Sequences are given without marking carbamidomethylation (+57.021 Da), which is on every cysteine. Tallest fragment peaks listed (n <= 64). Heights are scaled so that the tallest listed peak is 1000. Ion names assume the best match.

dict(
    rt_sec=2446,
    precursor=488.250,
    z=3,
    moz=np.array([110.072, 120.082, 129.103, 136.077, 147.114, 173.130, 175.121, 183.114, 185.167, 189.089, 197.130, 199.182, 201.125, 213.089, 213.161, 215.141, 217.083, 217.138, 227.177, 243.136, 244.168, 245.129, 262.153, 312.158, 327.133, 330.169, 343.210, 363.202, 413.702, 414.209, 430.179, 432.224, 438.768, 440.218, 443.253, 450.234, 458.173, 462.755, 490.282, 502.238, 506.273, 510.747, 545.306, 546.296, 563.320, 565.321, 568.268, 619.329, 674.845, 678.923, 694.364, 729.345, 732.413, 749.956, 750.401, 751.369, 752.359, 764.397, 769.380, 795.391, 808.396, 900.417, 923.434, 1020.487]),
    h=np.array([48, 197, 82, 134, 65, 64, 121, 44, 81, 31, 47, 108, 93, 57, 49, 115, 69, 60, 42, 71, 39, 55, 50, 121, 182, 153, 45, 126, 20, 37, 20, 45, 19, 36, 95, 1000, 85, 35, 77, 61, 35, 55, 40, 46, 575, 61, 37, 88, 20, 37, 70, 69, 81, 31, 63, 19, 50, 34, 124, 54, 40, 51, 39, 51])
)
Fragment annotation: 175.121: y1 +R | 262.153: y2 +S | 363.202: y3 +T | 450.234: y4 +S | 563.320: y5 +L | 694.364: y6 +M | 923.434: y8 +DN | 1020.487: y9 +P | 510.747: y9++ | 201.125: b2 +IS | 330.169: b3 +E | 443.253: b4 +L | 769.380: b7 +PDN | 900.417: b8 +M | 245.129: y2-NH3 | 432.224: y4-H2O | 545.306: y5-H2O | 546.296: y5-NH3 | 502.238: y9-NH3++ | 183.114: b2-H2O | 312.158: b3-H2O | 751.369: b7-H2O | 752.359: b7-NH3 | 173.130: a2 | 189.089: internal-ST | 213.089: internal-PD | 215.141: internal-EL-CO | 217.083: internal-SE | 243.136: internal-EL | 327.133: internal-PDN | 440.218: internal-LPDN | 458.173: internal-PDNM
Best match: ISELPDNMLSTSR
Estimated confidence: 0.99
Modified residues: none; Formula: C60H103N17O23S; Theoretical neutral mass: 1461.7133 Da; Matched intensity: 67%; Cleavages seen: 10 of 12; Source protein: MAX gene-associated protein (MGA, Q8IWI9); Precursor neutral mass: 1461.728 Da; Stretches of unproven order: I1-S2, D6-N7

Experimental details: Material from Homo sapiens was analysed. Peptides were produced with trypsin as the protease. Fragmentation mode: HCD.